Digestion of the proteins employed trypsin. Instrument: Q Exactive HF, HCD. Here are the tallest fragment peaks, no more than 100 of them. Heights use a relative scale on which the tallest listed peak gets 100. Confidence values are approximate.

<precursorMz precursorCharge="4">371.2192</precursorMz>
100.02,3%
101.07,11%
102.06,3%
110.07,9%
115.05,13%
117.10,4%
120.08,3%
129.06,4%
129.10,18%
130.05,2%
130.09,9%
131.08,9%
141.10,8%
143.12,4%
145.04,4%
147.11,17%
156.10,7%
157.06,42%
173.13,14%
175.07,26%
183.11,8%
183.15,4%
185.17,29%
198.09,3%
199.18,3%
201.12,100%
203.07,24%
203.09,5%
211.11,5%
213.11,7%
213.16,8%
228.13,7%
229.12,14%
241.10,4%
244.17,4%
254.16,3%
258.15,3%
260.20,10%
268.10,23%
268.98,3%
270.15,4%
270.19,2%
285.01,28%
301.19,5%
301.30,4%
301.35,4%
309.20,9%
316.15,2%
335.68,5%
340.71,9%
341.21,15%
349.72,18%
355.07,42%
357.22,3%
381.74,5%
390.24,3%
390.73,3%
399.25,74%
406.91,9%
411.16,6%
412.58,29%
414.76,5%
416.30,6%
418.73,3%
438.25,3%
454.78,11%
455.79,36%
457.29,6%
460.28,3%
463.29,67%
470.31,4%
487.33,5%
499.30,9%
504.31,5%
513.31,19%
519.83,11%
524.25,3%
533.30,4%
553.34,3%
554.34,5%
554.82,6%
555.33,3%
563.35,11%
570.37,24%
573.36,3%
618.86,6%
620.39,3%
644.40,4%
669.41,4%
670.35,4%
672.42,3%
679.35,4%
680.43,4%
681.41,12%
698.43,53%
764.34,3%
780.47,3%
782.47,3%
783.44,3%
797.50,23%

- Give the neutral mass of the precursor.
  Mass (neutral) 1480.848 Da, computed as (m/z − 1.00728) × 4.

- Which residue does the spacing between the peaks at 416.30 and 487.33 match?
  The gap amounts to 71.03; the matching residue is alanine (A) at residue mass 71.04.

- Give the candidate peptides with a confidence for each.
  DIQSLPRNAALRK
Chance of being right: 98%

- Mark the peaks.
  147.11 y1; 416.30 y3; 487.33 y4; 672.42 y6; 414.76 y7^2; 463.29 y8^2; 309.20 y8^3; 519.83 y9^2; 563.35 y10^2; 229.12 b2; 129.10 y1-18; 130.09 y1-17; 470.31 y4-17; 454.78 y8-17^2; 554.34 y10-18^2; 618.86 y11-17^2; 211.11 b2-18; 201.12 a2; 101.07 Imm-Q

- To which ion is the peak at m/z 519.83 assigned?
  m/z 519.83 = y9^2; the last 9 residues (LPRNAALRK), charge 2+.